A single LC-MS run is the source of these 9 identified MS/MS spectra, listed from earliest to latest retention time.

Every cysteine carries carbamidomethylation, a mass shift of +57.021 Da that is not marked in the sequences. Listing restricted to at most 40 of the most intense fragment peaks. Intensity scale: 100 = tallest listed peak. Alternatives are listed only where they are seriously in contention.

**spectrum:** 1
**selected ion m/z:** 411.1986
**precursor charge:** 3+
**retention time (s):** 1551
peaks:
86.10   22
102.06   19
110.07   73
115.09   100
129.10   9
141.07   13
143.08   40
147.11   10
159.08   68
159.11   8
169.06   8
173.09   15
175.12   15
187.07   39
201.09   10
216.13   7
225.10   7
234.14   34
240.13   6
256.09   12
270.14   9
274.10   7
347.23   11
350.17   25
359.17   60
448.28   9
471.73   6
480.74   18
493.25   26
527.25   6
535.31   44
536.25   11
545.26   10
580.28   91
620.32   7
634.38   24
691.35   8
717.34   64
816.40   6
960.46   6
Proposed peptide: AAEGSVHSGNFR
Match confidence: 0.99
Also possible: none
Formula: C51H78N18O18
Mass error: -0.1 ppm
Intensity explained: 76%
Peaks accounted for: 102.06 is immonium E | 110.07 is immonium H | 115.09 is a_2 | 143.08 is b_2 | 159.08 is internal EG-28 | 169.06 is internal EG-18 | 173.09 is internal AE-28 | 175.12 is y_1 | 187.07 is internal EG | 201.09 is internal AE | 225.10 is internal HS | 256.09 is internal EGS-18 | 274.10 is internal EGS | 350.17 is y_6-18^2 | 359.17 is y_6^2 | 471.73 is y_9-18^2 | 480.74 is y_9^2 | 493.25 is y_4 | 536.25 is y_10-18^2 | 545.26 is y_10^2 | 580.28 is y_5 | 717.34 is y_6 | 960.46 is y_9

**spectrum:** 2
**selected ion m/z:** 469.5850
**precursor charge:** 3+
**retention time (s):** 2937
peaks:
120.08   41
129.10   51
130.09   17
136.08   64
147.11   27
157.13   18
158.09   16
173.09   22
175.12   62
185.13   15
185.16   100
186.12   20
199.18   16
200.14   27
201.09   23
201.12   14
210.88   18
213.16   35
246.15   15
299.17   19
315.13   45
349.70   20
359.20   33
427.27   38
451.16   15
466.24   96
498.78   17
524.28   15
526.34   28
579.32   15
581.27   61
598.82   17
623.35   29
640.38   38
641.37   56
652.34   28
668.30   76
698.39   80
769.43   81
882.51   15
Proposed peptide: KGQIVNVSDGYAR
Match confidence: 0.99
Also possible: none
Formula: C60H99N19O20
Mass error: +1.3 ppm
Intensity explained: 39%
Peaks accounted for: 136.08 is immonium Y | 158.09 is y_1-17 | 175.12 is y_1 | 186.12 is b_2 | 246.15 is y_2 | 299.17 is internal GQI | 427.27 is b_4 | 466.24 is y_4 | 526.34 is b_5 | 581.27 is y_5 | 623.35 is b_6-17 | 640.38 is b_6 | 668.30 is y_6

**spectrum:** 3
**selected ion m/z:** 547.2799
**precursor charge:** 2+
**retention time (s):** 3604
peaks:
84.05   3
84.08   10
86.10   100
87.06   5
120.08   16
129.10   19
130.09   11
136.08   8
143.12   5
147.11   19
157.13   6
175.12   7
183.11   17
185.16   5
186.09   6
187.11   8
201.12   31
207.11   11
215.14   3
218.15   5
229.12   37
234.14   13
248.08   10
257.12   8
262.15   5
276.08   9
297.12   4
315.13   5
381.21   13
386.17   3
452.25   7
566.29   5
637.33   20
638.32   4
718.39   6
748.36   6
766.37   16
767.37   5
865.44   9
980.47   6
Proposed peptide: LDVEANAFSK
Match confidence: 0.99
Also possible: none
Formula: C48H76N12O17
Mass error: +0.1 ppm
Intensity explained: 76%
Peaks accounted for: 84.05 is immonium E-18 | 84.08 is immonium K-17 | 86.10 is immonium L/I | 87.06 is immonium N | 120.08 is immonium F | 129.10 is y_1-18 | 130.09 is y_1-17 | 147.11 is y_1 | 186.09 is internal AN | 201.12 is a_2 | 229.12 is b_2 | 234.14 is y_2 | 257.12 is internal ANA | 297.12 is internal EAN-18 | 315.13 is internal EAN | 381.21 is y_3 | 386.17 is internal EANA | 452.25 is y_4 | 566.29 is y_5 | 637.33 is y_6 | 748.36 is y_7-18 | 766.37 is y_7 | 865.44 is y_8 | 980.47 is y_9

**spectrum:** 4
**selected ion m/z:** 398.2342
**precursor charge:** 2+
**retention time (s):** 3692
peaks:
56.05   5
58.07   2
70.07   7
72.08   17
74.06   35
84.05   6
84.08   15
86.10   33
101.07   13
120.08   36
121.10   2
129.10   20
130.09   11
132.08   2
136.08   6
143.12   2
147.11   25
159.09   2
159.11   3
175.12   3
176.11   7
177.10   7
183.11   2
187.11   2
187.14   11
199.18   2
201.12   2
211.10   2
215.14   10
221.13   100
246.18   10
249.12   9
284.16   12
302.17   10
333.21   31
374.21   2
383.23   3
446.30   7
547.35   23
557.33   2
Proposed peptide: TFTLSVK
Match confidence: 0.95
Also possible: none
Formula: C37H62N8O11
Mass error: +0.1 ppm
Intensity explained: 82%
Peaks accounted for: 72.08 is immonium V | 74.06 is a_1 | 84.08 is immonium K-17 | 86.10 is immonium L/I | 120.08 is immonium F | 129.10 is y_1-18 | 130.09 is y_1-17 | 147.11 is y_1 | 183.11 is internal LS-18 | 201.12 is internal LS | 215.14 is y_4-17^2 | 221.13 is a_2 | 246.18 is y_2 | 249.12 is b_2 | 284.16 is internal TLS-18 | 302.17 is internal TLS | 333.21 is y_3 | 446.30 is y_4 | 547.35 is y_5

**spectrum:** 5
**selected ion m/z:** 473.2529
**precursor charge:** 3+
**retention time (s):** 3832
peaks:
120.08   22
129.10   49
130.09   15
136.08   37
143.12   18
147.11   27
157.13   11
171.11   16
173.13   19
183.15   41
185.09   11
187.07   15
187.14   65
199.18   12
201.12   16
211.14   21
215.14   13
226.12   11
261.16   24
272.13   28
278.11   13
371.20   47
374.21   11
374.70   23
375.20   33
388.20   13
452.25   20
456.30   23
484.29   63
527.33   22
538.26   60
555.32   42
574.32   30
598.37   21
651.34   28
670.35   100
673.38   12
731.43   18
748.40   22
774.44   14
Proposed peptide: RDVLADPLYNNK
Match confidence: 0.99
Also possible: none
Formula: C62H100N18O20
Mass error: +0.5 ppm
Intensity explained: 68%
Peaks accounted for: 129.10 is y_1-18 | 130.09 is y_1-17 | 136.08 is immonium Y | 147.11 is y_1 | 183.15 is internal PL-28 | 187.07 is internal AD | 211.14 is internal PL | 261.16 is y_2 | 272.13 is b_2 | 278.11 is internal YN | 371.20 is b_3 | 374.21 is internal PLY | 374.70 is y_6^2 | 375.20 is y_3 | 456.30 is a_4 | 484.29 is b_4 | 527.33 is a_5 | 538.26 is y_4 | 555.32 is b_5 | 651.34 is y_5 | 670.35 is b_6 | 748.40 is y_6

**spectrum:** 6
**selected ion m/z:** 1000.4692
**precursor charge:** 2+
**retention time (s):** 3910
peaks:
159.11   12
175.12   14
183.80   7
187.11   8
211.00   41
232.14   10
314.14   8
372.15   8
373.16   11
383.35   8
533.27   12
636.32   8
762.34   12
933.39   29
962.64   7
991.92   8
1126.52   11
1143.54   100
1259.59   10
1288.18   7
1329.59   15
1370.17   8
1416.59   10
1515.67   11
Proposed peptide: SVEGLGQADPIGNNDTAEGR
Match confidence: 0.90
Also possible: none
Formula: C80H130N26O34
Mass error: -0.2 ppm
Intensity explained: 62%
Peaks accounted for: 159.11 is a_2 | 175.12 is y_1 | 187.11 is b_2 | 232.14 is y_2 | 372.15 is internal GQAD | 533.27 is y_5 | 762.34 is y_7 | 933.39 is y_9 | 1126.52 is y_11-17 | 1143.54 is y_11 | 1329.59 is y_13

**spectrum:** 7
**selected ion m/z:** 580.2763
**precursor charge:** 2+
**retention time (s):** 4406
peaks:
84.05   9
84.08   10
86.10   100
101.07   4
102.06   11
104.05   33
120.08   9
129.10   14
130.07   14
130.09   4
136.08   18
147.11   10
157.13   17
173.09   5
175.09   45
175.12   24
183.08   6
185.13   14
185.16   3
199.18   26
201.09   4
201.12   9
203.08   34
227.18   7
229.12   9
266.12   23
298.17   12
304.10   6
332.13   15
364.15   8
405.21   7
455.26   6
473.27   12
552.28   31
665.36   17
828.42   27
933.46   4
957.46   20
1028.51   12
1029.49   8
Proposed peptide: MAEYIFTER
Match confidence: 0.99
Also possible: none
Formula: C52H78N12O16S
Mass error: +0.1 ppm
Intensity explained: 66%
Peaks accounted for: 84.05 is immonium E-18 | 86.10 is immonium L/I | 102.06 is immonium E | 104.05 is immonium M | 120.08 is immonium F | 136.08 is immonium Y | 173.09 is internal AE-28 | 175.09 is a_2 | 175.12 is y_1 | 183.08 is internal AE-18 | 201.09 is internal AE | 203.08 is b_2 | 332.13 is b_3 | 364.15 is internal AEY | 405.21 is y_3 | 552.28 is y_4 | 665.36 is y_5 | 828.42 is y_6 | 957.46 is y_7

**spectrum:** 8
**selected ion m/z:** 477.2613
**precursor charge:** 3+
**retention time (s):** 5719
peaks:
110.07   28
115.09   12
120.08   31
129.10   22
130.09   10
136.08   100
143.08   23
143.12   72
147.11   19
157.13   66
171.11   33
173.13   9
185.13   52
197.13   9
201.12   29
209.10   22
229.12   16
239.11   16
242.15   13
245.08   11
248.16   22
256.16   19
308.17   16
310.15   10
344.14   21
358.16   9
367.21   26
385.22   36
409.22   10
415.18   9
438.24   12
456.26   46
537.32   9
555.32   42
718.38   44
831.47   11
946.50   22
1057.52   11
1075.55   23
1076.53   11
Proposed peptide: IAAVEDLYVAHTK
Match confidence: 0.99
Also possible: none
Formula: C65H104N16O20
Mass error: +0.6 ppm
Intensity explained: 94%
Peaks accounted for: 110.07 is immonium H | 115.09 is internal AA-28 | 129.10 is y_1-18 | 130.09 is y_1-17 | 136.08 is immonium Y | 143.08 is internal AA | 143.12 is internal AV-28 | 147.11 is y_1 | 157.13 is a_2 | 171.11 is internal AV | 185.13 is b_2 | 201.12 is internal VE-28 | 209.10 is internal AH | 229.12 is internal VE | 239.11 is internal HT | 242.15 is internal AAV | 245.08 is internal ED | 248.16 is y_2 | 256.16 is b_3 | 308.17 is internal VAH | 310.15 is internal AHT | 344.14 is internal VED | 358.16 is internal EDL | 367.21 is y_3-18 | 385.22 is y_3 | 409.22 is internal VAHT | 415.18 is internal AVED | 438.24 is y_4-18 | 456.26 is y_4 | 537.32 is y_5-18 | 555.32 is y_5 | 718.38 is y_6 | 831.47 is y_7 | 946.50 is y_8 | 1057.52 is y_9-18 | 1075.55 is y_9

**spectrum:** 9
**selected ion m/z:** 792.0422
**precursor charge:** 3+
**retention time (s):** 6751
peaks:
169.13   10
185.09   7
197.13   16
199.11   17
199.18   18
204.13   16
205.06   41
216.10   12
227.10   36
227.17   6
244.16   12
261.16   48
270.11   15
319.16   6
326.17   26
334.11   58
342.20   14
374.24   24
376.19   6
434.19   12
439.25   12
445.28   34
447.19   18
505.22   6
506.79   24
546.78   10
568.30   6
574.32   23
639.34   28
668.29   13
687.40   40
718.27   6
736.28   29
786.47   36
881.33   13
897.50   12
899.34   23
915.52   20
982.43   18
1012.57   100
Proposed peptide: M[+15.9949]GELSSDYFTTNPEVLEAIGGK
Match confidence: 0.99
Also possible: none
Formula: C103H160N24O38S
Mass error: +0.1 ppm
Intensity explained: 84%
Peaks accounted for: 199.11 is internal PE-28 | 204.13 is y_2 | 205.06 is b_2 | 216.10 is internal TN | 227.10 is internal PE | 261.16 is y_3 | 270.11 is b_3-64 | 326.17 is internal PEV | 334.11 is b_3 | 342.20 is internal EVL | 374.24 is y_4 | 439.25 is internal PEVL | 445.28 is y_5 | 447.19 is b_4 | 506.79 is y_10^2 | 568.30 is internal PEVLE | 574.32 is y_6 | 639.34 is internal PEVLEA | 687.40 is y_7 | 718.27 is b_7-18 | 736.28 is b_7 | 786.47 is y_8 | 881.33 is b_8-18 | 897.50 is y_9-18 | 899.34 is b_8 | 915.52 is y_9 | 1012.57 is y_10

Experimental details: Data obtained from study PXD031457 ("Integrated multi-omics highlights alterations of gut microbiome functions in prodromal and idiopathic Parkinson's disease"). Experimental condition: organism: human gut metagenome; material: feces; clinical group: idiopathic REM sleep behaviour disorder. Proteins were subjected to digestion with trypsin. Mass spectrometer used: Q Exactive HF.